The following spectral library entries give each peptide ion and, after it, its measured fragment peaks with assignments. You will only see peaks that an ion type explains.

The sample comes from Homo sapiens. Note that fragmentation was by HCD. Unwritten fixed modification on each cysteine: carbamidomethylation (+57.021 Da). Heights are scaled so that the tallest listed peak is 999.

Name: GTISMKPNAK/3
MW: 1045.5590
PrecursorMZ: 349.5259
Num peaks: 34
129.102 703 y1-H2O
130.086 145 y1-NH3
131.081 247 a2
141.066 54 b2-H2O
147.113 138 y1
159.076 163 b2
191.085 197 internal-SM-CO
200.139 27 y2-H2O
201.123 87 y2-NH3
212.103 134 internal-PN
215.124 39 y4++
218.150 94 y2
219.080 51 internal-SM
226.155 129 internal-KP
254.149 71 b3-H2O
260.141 60 internal-MK
270.660 31 y5-NH3++
279.173 60 y5++
283.139 154 internal-PNA
301.150 71 b6-NH3++
315.164 52 y3-NH3
332.193 68 y3
341.182 33 b4-H2O
343.522 39 parent-H2O+++
344.693 76 y6++
388.210 607 y7++
411.235 119 y4-H2O
412.218 87 y4-NH3
429.245 999 y4
444.751 99 y8++
486.267 26 y9-H2O++
557.340 449 y5
688.379 140 y6
775.412 202 y7
ID confidence: 99%

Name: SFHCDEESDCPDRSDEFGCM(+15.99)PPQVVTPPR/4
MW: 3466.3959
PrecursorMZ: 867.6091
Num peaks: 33
120.081 150 imm(F)
133.043 132 imm(C(cam))
175.119 91 y1
207.113 69 a2
226.119 149 internal-PQ
298.097 60 internal-HC
323.170 116 internal-PPQ
352.198 91 y3-NH3
354.156 90 b3-H2O
369.224 332 y3
372.166 232 b3
422.240 97 internal-PPQV
447.262 115 y8++
470.271 244 y4
495.789 999 y9++
532.195 52 b4
569.339 315 y5
647.224 51 b5
668.406 281 y6
776.263 51 b6
779.441 83 y7-NH3
796.466 144 y7
893.519 478 y8
905.303 47 b7
919.318 60 b15++
983.842 191 b16++
990.572 795 y9
1048.866 68 b17-NH3++
1057.369 70 b17++
1085.891 152 b18++
1107.365 126 b9
1165.904 104 b19++
1239.418 149 b20++
ID confidence: 99%

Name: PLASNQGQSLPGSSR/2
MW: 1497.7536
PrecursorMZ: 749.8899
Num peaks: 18
183.149 360 a2
201.124 44 internal-SL
211.145 276 b2
262.150 53 y2
282.182 184 b3
369.213 57 b4
503.259 999 y5
611.315 103 b6
616.349 122 y6
703.376 263 y7
741.384 88 parent-NH3++
831.432 95 y8
888.462 441 y9
999.505 94 y10-NH3
1016.524 207 y10
1130.557 116 y11
1217.599 270 y12
1288.628 289 y13
ID confidence: 99%

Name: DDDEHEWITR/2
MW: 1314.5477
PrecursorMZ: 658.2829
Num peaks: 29
110.072 362 imm(H)
175.120 373 y1
203.067 100 a2
231.062 250 b2
245.078 97 internal-DE
249.099 166 internal-EH-H2O
259.142 88 y2-NH3
267.110 180 internal-EH
276.168 357 y2
346.089 298 b3
389.252 342 y3
396.154 75 internal-EHE
421.221 745 y6++
476.738 340 y7-H2O++
485.743 222 y7++
543.256 444 y8++
575.335 901 y4
584.196 222 a5
600.769 310 y9++
612.193 307 b5
649.278 390 parent-H2O++
686.363 74 y5-H2O
704.374 999 y5
741.235 418 b6
841.435 575 y6
927.311 150 b7
970.478 120 y7
1040.407 96 b8
1085.511 75 y8
ID confidence: 99%